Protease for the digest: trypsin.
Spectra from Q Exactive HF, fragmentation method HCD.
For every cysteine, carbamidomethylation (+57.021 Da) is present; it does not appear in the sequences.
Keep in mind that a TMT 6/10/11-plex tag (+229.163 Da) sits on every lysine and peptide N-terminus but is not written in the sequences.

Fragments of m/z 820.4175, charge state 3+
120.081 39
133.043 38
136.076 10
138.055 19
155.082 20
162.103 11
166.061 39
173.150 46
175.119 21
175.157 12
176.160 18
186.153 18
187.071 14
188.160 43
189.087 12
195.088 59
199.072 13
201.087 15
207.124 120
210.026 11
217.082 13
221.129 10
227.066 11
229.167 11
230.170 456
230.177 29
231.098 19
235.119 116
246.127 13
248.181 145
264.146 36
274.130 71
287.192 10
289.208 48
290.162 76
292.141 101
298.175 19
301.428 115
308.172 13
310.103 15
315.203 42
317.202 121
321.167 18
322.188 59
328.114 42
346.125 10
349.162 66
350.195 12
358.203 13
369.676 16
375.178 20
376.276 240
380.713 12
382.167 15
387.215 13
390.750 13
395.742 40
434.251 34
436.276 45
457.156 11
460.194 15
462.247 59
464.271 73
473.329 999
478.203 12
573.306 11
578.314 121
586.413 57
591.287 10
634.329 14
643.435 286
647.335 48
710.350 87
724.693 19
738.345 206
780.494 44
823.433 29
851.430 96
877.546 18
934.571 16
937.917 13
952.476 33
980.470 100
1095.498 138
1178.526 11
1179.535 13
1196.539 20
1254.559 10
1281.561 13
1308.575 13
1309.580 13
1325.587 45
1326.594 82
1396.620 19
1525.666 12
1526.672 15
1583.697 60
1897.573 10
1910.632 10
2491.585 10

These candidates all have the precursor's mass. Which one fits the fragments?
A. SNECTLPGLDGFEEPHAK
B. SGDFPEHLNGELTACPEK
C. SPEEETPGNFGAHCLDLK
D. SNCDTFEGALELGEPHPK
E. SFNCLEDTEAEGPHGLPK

E: SFNCLEDTEAEGPHGLPK. Count of matched b and y ions: 2 for A, 2 for B, 2 for C, 4 for D and 19 for E.

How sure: near certain
Annotation: Imm-F = 120.081, Imm-C(cam) = 133.043, int GP = 155.082, int EG = 187.071, int DT-CO = 189.087, int HG = 195.088, int DT-H2O = 199.072, int EA = 201.087, int PH-CO = 207.124, int DT = 217.082, whole tag = 230.170, int TE = 231.098, int PH = 235.119, a1 = 289.208, int GPH = 292.141, int HGL = 308.172, b1 = 317.202, int EDT-H2O = 328.114, int EDT = 346.125, int GPHG = 349.162, y1 = 376.276, y5^2 = 390.750, a2 = 436.276, b2 = 464.271, y2 = 473.329, b3 = 578.314, y3 = 586.413, y4 = 643.435, a4 = 710.350, b4 = 738.345, y5 = 780.494, a5 = 823.433, b5 = 851.430, y6 = 877.546, y7 = 934.571, a6 = 952.476, b6 = 980.470, b7 = 1095.498, b8-H2O = 1178.526, b8-H2O+i = 1179.535, b8 = 1196.539, b9 = 1325.587, b10 = 1396.620, b11 = 1525.666, b11+i = 1526.672